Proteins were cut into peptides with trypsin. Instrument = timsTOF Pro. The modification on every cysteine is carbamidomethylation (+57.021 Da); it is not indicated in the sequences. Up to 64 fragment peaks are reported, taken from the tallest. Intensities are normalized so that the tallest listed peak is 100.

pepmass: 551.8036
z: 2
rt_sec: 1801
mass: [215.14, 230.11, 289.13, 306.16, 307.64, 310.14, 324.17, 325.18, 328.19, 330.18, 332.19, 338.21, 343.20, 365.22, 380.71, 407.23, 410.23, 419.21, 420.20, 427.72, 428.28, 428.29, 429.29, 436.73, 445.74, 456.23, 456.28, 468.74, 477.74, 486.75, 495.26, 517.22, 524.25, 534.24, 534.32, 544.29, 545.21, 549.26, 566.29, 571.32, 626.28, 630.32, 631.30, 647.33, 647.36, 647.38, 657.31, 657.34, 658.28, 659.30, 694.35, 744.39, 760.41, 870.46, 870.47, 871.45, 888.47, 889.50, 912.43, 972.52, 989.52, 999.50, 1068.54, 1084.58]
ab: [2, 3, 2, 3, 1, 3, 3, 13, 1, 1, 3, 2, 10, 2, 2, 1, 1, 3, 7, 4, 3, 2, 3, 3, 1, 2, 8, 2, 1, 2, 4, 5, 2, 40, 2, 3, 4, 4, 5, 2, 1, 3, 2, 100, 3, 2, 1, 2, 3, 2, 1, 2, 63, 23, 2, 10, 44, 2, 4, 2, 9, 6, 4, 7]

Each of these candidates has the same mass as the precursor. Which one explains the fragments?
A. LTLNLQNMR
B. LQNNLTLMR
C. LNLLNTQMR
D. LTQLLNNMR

Candidate D. Matched fragment ions of the b and y series: 6 for A, 3 for B, 3 for C and 13 for D.

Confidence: 99%
Matched peaks: 215.14 (b2) | 230.11 (internal-TQ) | 306.16 (y2) | 324.17 (y5++) | 325.18 (b3-H2O) | 343.20 (b3) | 380.71 (y6++) | 420.20 (y3) | 456.28 (b4) | 486.75 (y8-NH3++) | 495.26 (y8++) | 517.22 (y4-NH3) | 534.24 (y4) | 647.33 (y5) | 760.41 (y6) | 871.45 (y7-NH3) | 888.47 (y7) | 989.52 (y8)